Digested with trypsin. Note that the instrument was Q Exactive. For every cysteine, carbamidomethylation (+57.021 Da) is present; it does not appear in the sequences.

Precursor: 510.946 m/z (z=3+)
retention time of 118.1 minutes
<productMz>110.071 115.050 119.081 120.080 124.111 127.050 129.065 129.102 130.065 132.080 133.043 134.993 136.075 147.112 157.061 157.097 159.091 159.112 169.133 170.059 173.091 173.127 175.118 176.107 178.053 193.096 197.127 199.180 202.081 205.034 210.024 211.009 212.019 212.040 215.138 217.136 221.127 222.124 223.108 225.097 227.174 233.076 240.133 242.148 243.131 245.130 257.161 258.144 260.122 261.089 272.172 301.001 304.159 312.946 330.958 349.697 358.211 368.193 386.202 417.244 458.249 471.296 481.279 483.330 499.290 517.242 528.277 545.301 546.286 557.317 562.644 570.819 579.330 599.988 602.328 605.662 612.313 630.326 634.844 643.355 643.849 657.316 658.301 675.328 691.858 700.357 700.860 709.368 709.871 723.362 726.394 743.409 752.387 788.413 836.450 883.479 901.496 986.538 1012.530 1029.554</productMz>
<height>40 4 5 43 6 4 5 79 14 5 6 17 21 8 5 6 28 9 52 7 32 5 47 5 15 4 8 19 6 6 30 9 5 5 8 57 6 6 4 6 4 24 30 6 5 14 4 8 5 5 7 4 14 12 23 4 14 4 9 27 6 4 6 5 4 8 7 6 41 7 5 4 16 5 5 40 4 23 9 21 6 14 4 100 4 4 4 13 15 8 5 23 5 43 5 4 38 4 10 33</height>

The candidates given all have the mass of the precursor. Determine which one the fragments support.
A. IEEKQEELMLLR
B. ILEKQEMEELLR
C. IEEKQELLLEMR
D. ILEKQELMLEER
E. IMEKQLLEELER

Option: E; peptide: IMEKQLLEELER.

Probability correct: 99%
Annotated peaks:
  175.12 y1
  217.14 a2
  245.13 b2
  304.16 y2
  368.19 int(EKQ-H2O)
  386.20 int(EKQ)
  417.24 y3
  483.33 int(KQLL)
  517.24 int(MEKQ)
  528.28 y4-H2O
  546.29 y4
  570.82 y9-NH3^2
  579.33 y9^2
  602.33 a5
  612.31 b5-H2O
  630.33 b5
  634.84 y10-H2O^2
  643.85 y10^2
  657.32 y5-H2O
  658.30 y5-NH3
  675.33 y5
  700.36 y11-H2O^2
  700.86 y11-NH3^2
  709.37 y11^2
  709.87 y11^2+i
  743.41 b6
  788.41 y6
  883.48 y7-H2O
  901.50 y7
  1012.53 y8-NH3
  1029.55 y8